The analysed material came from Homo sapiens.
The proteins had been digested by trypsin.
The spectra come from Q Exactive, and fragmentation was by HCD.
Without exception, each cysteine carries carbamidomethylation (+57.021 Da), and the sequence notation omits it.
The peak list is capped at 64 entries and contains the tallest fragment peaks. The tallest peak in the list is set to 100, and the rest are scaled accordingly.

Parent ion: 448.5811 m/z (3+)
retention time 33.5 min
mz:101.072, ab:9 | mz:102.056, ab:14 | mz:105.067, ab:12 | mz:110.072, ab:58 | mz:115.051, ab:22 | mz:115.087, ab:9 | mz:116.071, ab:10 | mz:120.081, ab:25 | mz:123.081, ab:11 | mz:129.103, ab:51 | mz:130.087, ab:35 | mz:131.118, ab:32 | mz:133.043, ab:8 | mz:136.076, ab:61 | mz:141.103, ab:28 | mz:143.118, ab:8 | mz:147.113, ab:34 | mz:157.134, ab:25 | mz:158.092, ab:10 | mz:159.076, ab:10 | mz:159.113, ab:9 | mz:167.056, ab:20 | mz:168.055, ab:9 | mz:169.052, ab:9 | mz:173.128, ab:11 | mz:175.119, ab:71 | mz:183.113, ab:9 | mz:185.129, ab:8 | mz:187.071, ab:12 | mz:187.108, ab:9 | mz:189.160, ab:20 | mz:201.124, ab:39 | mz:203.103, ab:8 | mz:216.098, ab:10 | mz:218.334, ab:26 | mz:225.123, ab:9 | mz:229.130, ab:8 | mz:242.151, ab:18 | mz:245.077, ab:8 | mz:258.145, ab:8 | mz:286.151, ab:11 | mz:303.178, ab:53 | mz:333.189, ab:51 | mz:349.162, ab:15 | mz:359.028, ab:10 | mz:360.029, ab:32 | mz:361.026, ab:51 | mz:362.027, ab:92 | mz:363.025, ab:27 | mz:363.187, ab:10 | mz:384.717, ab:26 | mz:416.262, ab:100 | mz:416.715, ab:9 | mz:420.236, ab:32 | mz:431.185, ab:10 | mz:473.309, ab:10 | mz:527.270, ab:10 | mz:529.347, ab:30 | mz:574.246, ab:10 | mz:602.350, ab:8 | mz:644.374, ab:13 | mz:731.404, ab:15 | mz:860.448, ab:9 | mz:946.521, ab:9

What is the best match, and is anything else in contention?
LQK[+114.0429]ESDILQR
ID confidence: 99%
Other contenders: none in contention

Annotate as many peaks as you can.
175.119	y1 +R
303.178	y2 +Q
416.262	y3 +L
529.347	y4 +I
644.374	y5 +D
731.404	y6 +S
860.448	y7 +E
242.151	b2 +LQ
158.092	y1-NH3
286.151	y2-NH3
225.123	b2-NH3
574.246	int K[+114.0429]ESD
101.072	immonium Q
102.056	immonium E

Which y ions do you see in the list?
y1, y2, y3, y4, y5, y6 and y7.

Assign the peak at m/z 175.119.
The peak at m/z 175.119 is assigned to y1, which represents the last residue (R), charge 1+.

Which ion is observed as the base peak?
m/z 416.262 corresponds to y3, i.e. the last 3 residues (LQR), charge 1+.